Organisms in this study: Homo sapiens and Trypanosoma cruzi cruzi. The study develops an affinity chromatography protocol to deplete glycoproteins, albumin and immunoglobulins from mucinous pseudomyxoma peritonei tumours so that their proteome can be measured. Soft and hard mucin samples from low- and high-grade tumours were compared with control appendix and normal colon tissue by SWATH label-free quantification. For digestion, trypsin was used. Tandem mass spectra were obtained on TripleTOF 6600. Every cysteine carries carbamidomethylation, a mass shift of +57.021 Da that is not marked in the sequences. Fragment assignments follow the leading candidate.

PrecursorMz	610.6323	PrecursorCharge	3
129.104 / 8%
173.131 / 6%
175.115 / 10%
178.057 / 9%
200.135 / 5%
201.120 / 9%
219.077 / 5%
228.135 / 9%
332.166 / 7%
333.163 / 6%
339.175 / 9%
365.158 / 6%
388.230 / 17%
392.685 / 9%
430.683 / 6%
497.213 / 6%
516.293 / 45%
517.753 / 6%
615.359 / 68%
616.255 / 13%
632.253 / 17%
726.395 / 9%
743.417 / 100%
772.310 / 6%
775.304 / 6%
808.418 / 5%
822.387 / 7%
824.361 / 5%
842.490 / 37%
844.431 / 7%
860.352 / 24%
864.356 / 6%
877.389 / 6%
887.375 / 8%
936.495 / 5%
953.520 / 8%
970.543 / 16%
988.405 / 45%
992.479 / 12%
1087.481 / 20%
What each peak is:
388.230 → y3
516.293 → y4
615.359 → y5
743.417 → y6
842.490 → y7
970.543 → y8
201.120 → b2
632.253 → b5
365.158 → b6(2+)
860.352 → b7
430.683 → b7(2+)
988.405 → b8
1087.481 → b9
726.395 → y6-NH3
953.520 → y8-NH3
173.131 → a2
228.135 → internal QV
Peptide candidates:
* TVHM(ox)M(ox)PMQVQVQVNR (prob. 95%)
PTMs: oxidation on M4 and oxidation on M5
Chemical formula: C75H128N24O23S3
Calculated mass: 1828.8746 Da
Error: +0.2 ppm
Intensity explained: 72%
Backbone bonds with an ion: 9 of 14
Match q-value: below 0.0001
From protein: Mucin-2 (MUC2, Q02817)
Residues: 4662-4676
Precursor neutral mass: 1828.875 Da
Stretches of unproven order: T1-V2, H3-M5, V13-R15